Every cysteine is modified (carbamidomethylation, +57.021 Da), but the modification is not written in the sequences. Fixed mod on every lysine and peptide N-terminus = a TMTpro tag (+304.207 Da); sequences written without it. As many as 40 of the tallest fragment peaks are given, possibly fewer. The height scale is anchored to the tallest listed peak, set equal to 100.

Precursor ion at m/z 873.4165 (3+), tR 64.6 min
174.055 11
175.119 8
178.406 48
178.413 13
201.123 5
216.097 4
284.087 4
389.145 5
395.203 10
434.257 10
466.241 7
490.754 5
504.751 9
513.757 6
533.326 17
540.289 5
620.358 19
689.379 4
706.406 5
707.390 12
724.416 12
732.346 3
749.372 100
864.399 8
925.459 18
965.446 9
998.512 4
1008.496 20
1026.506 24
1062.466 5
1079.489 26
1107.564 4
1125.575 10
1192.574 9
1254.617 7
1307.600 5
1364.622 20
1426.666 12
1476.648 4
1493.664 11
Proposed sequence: EVSSW[Dioxidation]TVEGDINTDPWAGYR
Probability: 0.90
PTMs: dioxidation on W5 | Elemental formula: C109[13C]7H169N27[15N]2O40 | Share of listed intensity explained: 76% | Bonds covered: 17 of 19 | Protein match: Methionine aminopeptidase 1 (METAP1, P53582) | Organism: Homo sapiens | Stretches of unproven order: P15-W16, G18-Y19
Fragment ions:
  175.119 y1
  201.123 internal TV
  216.097 internal NT
  395.203 y3
  434.257 b1
  466.241 y4
  533.326 b2
  620.358 b3
  689.379 b4-H2O
  707.390 b4
  732.346 y6-NH3
  749.372 y6
  864.399 y7
  925.459 b5
  965.446 y8
  998.512 a6
  1008.496 b6-H2O
  1026.506 b6
  1062.466 y9-NH3
  1079.489 y9
  1107.564 b7-H2O
  1125.575 b7
  1192.574 y10
  1254.617 b8
  1307.600 y11
  1364.622 y12
  1426.666 b10
  1476.648 y13-NH3
  1493.664 y13

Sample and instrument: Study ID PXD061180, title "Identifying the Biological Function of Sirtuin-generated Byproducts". Sample: Homo sapiens. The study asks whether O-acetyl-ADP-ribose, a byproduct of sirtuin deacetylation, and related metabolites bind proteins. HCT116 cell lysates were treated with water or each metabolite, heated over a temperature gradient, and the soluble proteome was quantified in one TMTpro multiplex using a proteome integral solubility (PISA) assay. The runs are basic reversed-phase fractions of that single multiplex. Recorded for this sample: strain: HCT116; material: cell lysate; extract: soluble fraction after 48-58 °C heat gradient; multiplexed treatments: water control, O-acetyl-ADP-ribose, ADP-ribose, nicotinamide, NAD, AMP (1 mM each). Digestion protease: trypsin. Spectra were acquired by HCD fragmentation; the instrument was Orbitrap Fusion Lumos.